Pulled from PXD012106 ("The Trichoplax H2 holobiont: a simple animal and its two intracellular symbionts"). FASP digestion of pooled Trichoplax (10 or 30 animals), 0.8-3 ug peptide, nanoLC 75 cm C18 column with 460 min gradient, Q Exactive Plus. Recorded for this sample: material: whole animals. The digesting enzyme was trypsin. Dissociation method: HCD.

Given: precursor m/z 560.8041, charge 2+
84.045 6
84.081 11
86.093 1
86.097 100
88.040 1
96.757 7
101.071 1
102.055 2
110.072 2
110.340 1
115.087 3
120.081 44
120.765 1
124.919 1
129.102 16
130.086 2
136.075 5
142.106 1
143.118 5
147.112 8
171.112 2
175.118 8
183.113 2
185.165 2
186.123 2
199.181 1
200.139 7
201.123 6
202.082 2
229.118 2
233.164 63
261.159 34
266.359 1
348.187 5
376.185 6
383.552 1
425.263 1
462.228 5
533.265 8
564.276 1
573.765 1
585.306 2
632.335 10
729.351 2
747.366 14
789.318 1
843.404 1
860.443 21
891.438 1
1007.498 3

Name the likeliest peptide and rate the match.
IFLDVANSNK
Confidence in the match: high

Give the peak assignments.
86.097	imm(L/I)
233.164	a2
120.081	imm(F)
261.159	b2
860.443	b8
129.102	y1-H2O
747.366	y7
84.081	imm(K-NH3)
632.335	y6
533.265	y5
147.112	y1
376.185	int FLD
201.123	int LD-CO
348.187	y3
462.228	y4
143.118	int VA-CO
171.112	int VA
130.086	y1-NH3
229.118	int LD
202.082	int NS
729.351	y7-H2O
88.040	imm(D)

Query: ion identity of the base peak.
m/z 86.097 = imm(L/I); the immonium ion of leucine or isoleucine.

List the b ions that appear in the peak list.
b2 and b8.